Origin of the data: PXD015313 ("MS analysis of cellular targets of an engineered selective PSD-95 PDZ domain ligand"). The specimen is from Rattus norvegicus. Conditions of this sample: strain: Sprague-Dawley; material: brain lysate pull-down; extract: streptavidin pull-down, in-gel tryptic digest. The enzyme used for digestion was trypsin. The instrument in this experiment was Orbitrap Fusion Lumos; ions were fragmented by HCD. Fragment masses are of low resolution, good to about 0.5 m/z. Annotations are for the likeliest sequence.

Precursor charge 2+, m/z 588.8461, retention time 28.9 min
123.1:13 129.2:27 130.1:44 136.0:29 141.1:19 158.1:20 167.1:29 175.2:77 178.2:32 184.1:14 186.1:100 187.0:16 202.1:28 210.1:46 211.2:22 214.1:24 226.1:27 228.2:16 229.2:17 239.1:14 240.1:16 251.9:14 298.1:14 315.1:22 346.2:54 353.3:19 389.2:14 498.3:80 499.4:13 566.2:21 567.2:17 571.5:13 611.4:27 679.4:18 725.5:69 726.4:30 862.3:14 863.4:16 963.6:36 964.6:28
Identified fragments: 175.2 -> y1, 498.3 -> y4, 611.4 -> y5, 725.5 -> y6, 963.6 -> y8, 214.1 -> b2, 315.1 -> b3, 566.2 -> b5, 679.4 -> b6, 158.1 -> y1-NH3, 186.1 -> a2, 499.4 -> y4 iso1, 726.4 -> y6 iso1, 964.6 -> y8 iso1
Putative peptide: [Carbamidomethyl]-GVTHNIPLLR
Posterior probability: 0.60
Not ruled out: n/a